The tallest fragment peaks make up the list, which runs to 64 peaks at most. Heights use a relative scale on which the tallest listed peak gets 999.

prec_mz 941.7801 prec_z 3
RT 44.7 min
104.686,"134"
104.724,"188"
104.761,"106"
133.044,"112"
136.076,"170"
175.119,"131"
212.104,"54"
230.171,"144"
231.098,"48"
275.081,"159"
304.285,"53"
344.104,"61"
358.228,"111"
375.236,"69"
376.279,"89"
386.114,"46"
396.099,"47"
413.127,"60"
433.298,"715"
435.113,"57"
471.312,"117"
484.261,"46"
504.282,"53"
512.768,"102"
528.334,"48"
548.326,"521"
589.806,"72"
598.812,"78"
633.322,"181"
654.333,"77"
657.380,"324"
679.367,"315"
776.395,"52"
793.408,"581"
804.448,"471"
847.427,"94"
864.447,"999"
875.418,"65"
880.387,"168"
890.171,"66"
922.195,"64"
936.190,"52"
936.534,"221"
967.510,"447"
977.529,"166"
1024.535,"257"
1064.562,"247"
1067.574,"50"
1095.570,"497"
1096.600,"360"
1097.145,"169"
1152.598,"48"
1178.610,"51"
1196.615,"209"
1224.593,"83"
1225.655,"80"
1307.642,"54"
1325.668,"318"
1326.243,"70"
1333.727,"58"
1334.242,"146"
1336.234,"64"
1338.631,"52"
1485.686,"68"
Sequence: [TMT6plex]-QIGEFYGATEC[Carbamidomethyl]NC[Carbamidomethyl]SIANMDGK[TMT6plex] (very high)
Mods: a TMT 6/10/11-plex tag on the N-terminus, carbamidomethylation on C11, carbamidomethylation on C13 and a TMT 6/10/11-plex tag on K21
Monoisotopic mass: 2822.3079 Da
Explained intensity: 70%
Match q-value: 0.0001
Observed mass: 2822.318 Da
Order taken from the database: none
Peaks accounted for:
- 133.04: imm C(cam)
- 136.08: imm Y
- 230.17: tag ion
- 231.10: TE internal
- 275.08: C[Carbamidomethyl]N internal
- 358.23: b1
- 376.28: y1
- 433.30: y2
- 435.11: C[Carbamidomethyl]NC[Carbamidomethyl] internal
- 471.31: b2
- 528.33: b3
- 548.33: y3
- 657.38: b4
- 679.37: y4
- 793.41: y5
- 804.45: b5
- 847.43: y6-NH3
- 864.45: y6
- 967.51: b6
- 977.53: y7
- 1024.54: b7
- 1064.56: y8
- 1067.57: a8
- 1095.57: b8
- 1178.61: b9-H2O
- 1196.62: b9
- 1224.59: y9
- 1307.64: b10-H2O
- 1325.67: b10
- 1338.63: y10
- 1485.69: b11

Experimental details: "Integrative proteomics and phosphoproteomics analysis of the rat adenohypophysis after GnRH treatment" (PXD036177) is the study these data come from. Sample from Rattus norvegicus. Conditions of this sample: material: adenohypophysis; multiplexed conditions: negative control and GnRH (gonadorelin) treated. The digestion used trypsin. Precursors were fragmented using HCD; instrument: Q Exactive HF.